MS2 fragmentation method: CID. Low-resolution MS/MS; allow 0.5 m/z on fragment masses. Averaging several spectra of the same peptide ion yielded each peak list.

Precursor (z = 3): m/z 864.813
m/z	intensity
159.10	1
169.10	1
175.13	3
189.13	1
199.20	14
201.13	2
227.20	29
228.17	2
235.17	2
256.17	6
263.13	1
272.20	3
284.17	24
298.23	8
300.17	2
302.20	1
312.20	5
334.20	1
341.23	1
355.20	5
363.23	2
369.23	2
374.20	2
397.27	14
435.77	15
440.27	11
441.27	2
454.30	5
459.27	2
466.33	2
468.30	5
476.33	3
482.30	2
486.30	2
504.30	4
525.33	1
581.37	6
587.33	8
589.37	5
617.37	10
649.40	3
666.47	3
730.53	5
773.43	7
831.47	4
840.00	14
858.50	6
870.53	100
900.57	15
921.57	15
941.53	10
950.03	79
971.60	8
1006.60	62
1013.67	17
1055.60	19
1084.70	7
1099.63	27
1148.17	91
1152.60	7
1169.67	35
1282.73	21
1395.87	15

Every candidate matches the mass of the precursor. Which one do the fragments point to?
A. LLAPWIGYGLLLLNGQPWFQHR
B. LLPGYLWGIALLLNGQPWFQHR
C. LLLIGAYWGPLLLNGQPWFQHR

Answer: A (LLAPWIGYGLLLLNGQPWFQHR). Count the b and y ions that match: 22 for A, 15 for B and 16 for C.

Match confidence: high, 99%
Matched peaks:
870.53  y6
1148.17  y19++
950.03  y16++
1006.60  y17++
1169.67  y9
227.20  b2
1099.63  y18++
1282.73  y10
1055.60  y8
921.57  y15++
435.77  y6++
1395.87  y11
199.20  a2
840.00  y14++
440.27  y3
971.60  b9
587.33  y4
298.23  b3
1084.70  b10
773.43  y5
1152.60  y9-NH3
581.37  b5
312.20  y2
666.47  a6
175.13  y1
441.27  y3 isotope